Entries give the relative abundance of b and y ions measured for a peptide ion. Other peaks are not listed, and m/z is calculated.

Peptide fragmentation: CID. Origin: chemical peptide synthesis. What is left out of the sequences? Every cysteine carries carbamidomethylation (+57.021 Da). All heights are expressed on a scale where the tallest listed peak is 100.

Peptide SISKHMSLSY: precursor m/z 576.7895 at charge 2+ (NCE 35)
> 182.081	22 [y1]
> 201.123	29 [b2]
> 269.113	85 [y2]
> 288.155	10 [b3]
> 342.679	3 [b6++]
> 382.197	8 [y3]
> 386.195	13 [b7++]
> 416.250	3 [b4]
> 433.215	3 [y7++]
> 442.737	27 [b8++]
> 469.229	13 [y4]
> 476.731	87 [y8++]
> 486.253	94 [b9++]
> 533.273	13 [y9++]
> 553.309	17 [b5]
> 600.270	9 [y5]
> 684.350	83 [b6]
> 737.329	21 [y6]
> 771.382	78 [b7]
> 865.424	13 [y7]
> 884.466	83 [b8]
> 952.456	100 [y8]
> 971.498	14 [b9]

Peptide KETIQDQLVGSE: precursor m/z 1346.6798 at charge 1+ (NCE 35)
> 472.277	1 [b4]
> 600.335	5 [b5]
> 715.362	30 [b6]
> 843.421	9 [b7]
> 875.411	3 [y8]
> 956.505	29 [b8]
> 988.495	1 [y9]
> 1055.573	100 [b9]
> 1112.595	17 [b10]
> 1199.627	30 [b11]
> 1218.585	1 [y11]

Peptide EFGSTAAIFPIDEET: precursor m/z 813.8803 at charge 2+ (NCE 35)
> 493.178	1 [y4]
> 593.257	3 [b6]
> 664.294	5 [b7]
> 703.314	50 [y6]
> 777.378	75 [b8]
> 850.383	100 [y7]
> 924.446	40 [b9]
> 963.467	3 [y8]
> 1034.504	6 [y9]
> 1105.541	2 [y10]
> 1134.583	5 [b11]
> 1293.621	2 [y12]
> 1378.652	2 [b13]

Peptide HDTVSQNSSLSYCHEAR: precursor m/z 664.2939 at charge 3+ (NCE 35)
> 246.156	11 [y2]
> 253.093	23 [b2]
> 256.632	2 [y4++]
> 270.624	2 [b5++]
> 334.654	1 [b6++]
> 336.648	5 [y5++]
> 354.141	5 [b3]
> 375.199	7 [y3]
> 391.675	6 [b7++]
> 418.179	9 [y6++]
> 435.191	14 [b8++]
> 453.209	16 [b4]
> 461.695	21 [y7++]
> 478.707	1 [b9++]
> 512.258	20 [y4]
> 518.237	14 [y8++]
> 535.249	1 [b10++]
> 540.241	5 [b5]
> 561.753	10 [y9++]
> 578.765	5 [b11++]
> 605.269	7 [y10++]
> 668.300	6 [b6]
> 672.288	25 [y5]
> 726.320	3 [y12++]
> 769.836	42 [y13++]
> 782.343	8 [b7]
> 808.842	8 [b14++]
> 819.370	23 [y14++]
> 835.352	35 [y6]
> 869.894	100 [y15++]
> 873.363	30 [b15++]
> 908.881	11 [b16++]
> 922.384	70 [y7]
> 927.408	69 [y16++]
> 956.407	11 [b9]
> 1035.468	16 [y8]
> 1069.491	8 [b10]
> 1122.500	13 [y9]
> 1156.523	4 [b11]
> 1209.532	4 [y10]
> 1319.586	2 [b12]
> 1323.575	2 [y11]
> 1479.617	2 [b13]

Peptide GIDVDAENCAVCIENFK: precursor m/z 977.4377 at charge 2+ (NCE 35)
> 286.140	1 [b3]
> 294.181	2 [y2]
> 385.208	2 [b4]
> 408.224	10 [y3]
> 500.235	3 [b5]
> 537.267	24 [y4]
> 571.272	3 [b6]
> 650.351	15 [y5]
> 700.315	8 [b7]
> 727.824	1 [y12++]
> 785.337	1 [y13++]
> 810.381	100 [y6]
> 814.358	5 [b8]
> 834.871	4 [y14++]
> 892.385	4 [y15++]
> 909.450	26 [y7]
> 948.927	6 [y16++]
> 980.487	1 [y8]
> 1045.426	7 [b10]
> 1140.518	21 [y9]
> 1144.494	32 [b11]
> 1254.561	34 [y10]
> 1304.525	7 [b12]
> 1383.603	18 [y11]
> 1417.609	16 [b13]
> 1454.640	16 [y12]
> 1546.651	11 [b14]
> 1569.667	15 [y13]
> 1660.694	4 [b15]
> 1807.763	4 [b16]

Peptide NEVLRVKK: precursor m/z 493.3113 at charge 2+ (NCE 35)
> 147.113	12 [y1]
> 244.093	38 [b2]
> 275.208	5 [y2]
> 343.161	36 [b3]
> 371.769	17 [y6++]
> 374.276	7 [y3]
> 420.259	7 [b7++]
> 436.290	17 [y7++]
> 456.245	7 [b4]
> 530.377	17 [y4]
> 612.346	12 [b5]
> 643.461	45 [y5]
> 711.415	17 [b6]
> 742.530	45 [y6]
> 839.510	100 [b7]

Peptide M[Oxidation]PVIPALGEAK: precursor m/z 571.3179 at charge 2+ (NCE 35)
> 218.150	5 [y2]
> 245.095	10 [b2]
> 343.198	4 [y7++]
> 344.164	20 [b3]
> 404.214	2 [y4]
> 457.248	31 [b4]
> 497.800	5 [y10++]
> 517.298	19 [y5]
> 554.301	3 [b5]
> 588.335	2 [y6]
> 685.388	100 [y7]
> 738.422	2 [b7]
> 798.472	37 [y8]
> 897.540	22 [y9]
> 924.486	8 [b9]
> 994.593	5 [y10]
> 995.523	4 [b10]

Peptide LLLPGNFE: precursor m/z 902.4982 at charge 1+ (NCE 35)
> 563.246	100 [y5]
> 608.377	3 [b6]
> 676.330	23 [y6]
> 755.445	9 [b7]

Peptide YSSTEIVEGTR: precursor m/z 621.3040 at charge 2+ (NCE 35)
> 251.103	20 [b2]
> 276.167	7 [y2]
> 333.188	49 [y3]
> 338.135	1 [b3]
> 439.182	4 [b4]
> 462.231	75 [y4]
> 496.256	11 [y9++]
> 539.772	7 [y10++]
> 561.299	97 [y5]
> 568.225	24 [b5]
> 674.383	100 [y6]
> 681.309	28 [b6]
> 780.377	20 [b7]
> 803.426	45 [y7]
> 904.473	29 [y8]
> 909.420	27 [b8]
> 966.441	7 [b9]
> 991.505	95 [y9]
> 1067.489	7 [b10]
> 1078.537	11 [y10]

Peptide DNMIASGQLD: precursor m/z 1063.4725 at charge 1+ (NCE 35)
> 361.118	2 [b3]
> 474.202	3 [b4]
> 519.241	14 [y5]
> 545.239	6 [b5]
> 590.278	24 [y6]
> 632.271	7 [b6]
> 689.292	4 [b7]
> 703.362	7 [y7]
> 817.351	35 [b8]
> 834.403	4 [y8]
> 930.435	100 [b9]
> 948.445	1 [y9]

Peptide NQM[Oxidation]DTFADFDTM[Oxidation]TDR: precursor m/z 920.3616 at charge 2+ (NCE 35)
> 290.146	2 [y2]
> 390.144	6 [b3]
> 391.194	11 [y3]
> 505.171	11 [b4]
> 538.229	9 [y4]
> 606.219	10 [b5]
> 639.277	30 [y5]
> 753.287	16 [b6]
> 754.304	51 [y6]
> 799.311	11 [y13++]
> 824.324	19 [b7]
> 863.340	10 [y14++]
> 901.372	49 [y7]
> 939.351	12 [b8]
> 1016.399	85 [y8]
> 1086.420	14 [b9]
> 1087.436	100 [y9]
> 1201.447	17 [b10]
> 1234.505	55 [y10]
> 1302.494	4 [b11]
> 1335.552	25 [y11]
> 1449.530	5 [b12]
> 1450.579	28 [y12]
> 1550.577	1 [b13]
> 1597.615	20 [y13]
> 1665.604	6 [b14]

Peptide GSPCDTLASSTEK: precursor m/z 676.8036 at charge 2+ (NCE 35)
> 464.235	2 [y4]
> 551.267	4 [y5]
> 604.777	100 [y11++]
> 622.304	4 [y6]
> 731.303	2 [b7]
> 735.388	2 [y7]
> 802.340	2 [b8]
> 836.436	3 [y8]
> 951.463	3 [y9]